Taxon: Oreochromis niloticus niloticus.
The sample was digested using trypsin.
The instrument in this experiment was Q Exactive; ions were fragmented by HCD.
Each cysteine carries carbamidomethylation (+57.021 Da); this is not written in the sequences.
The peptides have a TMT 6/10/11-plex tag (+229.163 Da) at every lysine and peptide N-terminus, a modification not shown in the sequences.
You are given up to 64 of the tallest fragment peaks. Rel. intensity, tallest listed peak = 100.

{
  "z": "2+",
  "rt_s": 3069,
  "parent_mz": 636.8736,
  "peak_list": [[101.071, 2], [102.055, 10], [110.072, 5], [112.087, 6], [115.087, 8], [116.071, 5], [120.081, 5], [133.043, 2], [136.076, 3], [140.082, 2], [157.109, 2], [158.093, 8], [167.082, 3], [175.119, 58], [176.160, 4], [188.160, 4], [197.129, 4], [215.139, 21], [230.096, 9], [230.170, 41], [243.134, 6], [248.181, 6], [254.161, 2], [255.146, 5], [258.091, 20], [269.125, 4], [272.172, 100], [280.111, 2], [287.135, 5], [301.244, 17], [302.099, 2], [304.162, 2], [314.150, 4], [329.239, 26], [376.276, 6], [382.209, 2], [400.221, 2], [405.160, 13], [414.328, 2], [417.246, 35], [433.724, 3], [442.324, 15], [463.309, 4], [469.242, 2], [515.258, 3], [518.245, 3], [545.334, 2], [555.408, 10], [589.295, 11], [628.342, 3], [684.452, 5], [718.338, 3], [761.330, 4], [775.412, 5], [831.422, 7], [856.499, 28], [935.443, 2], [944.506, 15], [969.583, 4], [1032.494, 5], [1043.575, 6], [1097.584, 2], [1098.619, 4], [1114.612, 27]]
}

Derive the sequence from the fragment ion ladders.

The precursor ion (m/z 636.8736, charge 2+) has a neutral mass of 1271.733 Da.

The y ladder begins at 19.018 (water plus a proton) and is read from the C-terminus:
y1 175.119: +156.101 = R
y2 304.162: +129.043 = E
y3 417.246: +113.084 = L/I
y5 589.295: +172.049 = a gap consistent with D + G
y6 718.338: +129.043 = E
y7 831.422: +113.084 = L/I
y8 944.506: +113.084 = L/I
The whole peptide (MH+) lies 328.23 above the last y ion, matching V with the terminal +229.16

b series | from N-terminus | start H+ (1.007):
b1 329.239: +328.232 = V with the terminal +229.16
b2 442.324: +113.085 = L/I
b3 555.408: +113.084 = L/I
b4 684.452: +129.044 = E
b6 856.499: +172.047 = a gap consistent with D + G
b7 969.583: +113.084 = L/I
b8 1098.619: +129.036 = E
Delta mass, final b ion to full peptide (MH+ minus water): 156.11 = R

Partial sequence: VLLE{172.047}LER. L = Leu or Ile.

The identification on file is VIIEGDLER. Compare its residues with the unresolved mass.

The gap of 172.047 is GD, calculated 172.048.
The whole peptide comes to 1271.729 Da, against 1271.733 measured.

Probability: 0.99
Fragment ions:
y1	175.119
y2	304.162
y3	417.246
y5	589.295
y6	718.338
y7	831.422
y8	944.506
b1	329.239
b2	442.324
b3	555.408
b4	684.452
b6	856.499
b7	969.583
b8	1098.619
y1-H2O	157.109
y1-NH3	158.093
y2-NH3	287.135
y3-NH3	400.221
a1	301.244
a2	414.328
int IE-CO	215.139
int IE	243.134
int EGD	302.099
imm E	102.055
imm R-NH3	112.087
cleaved tag	230.170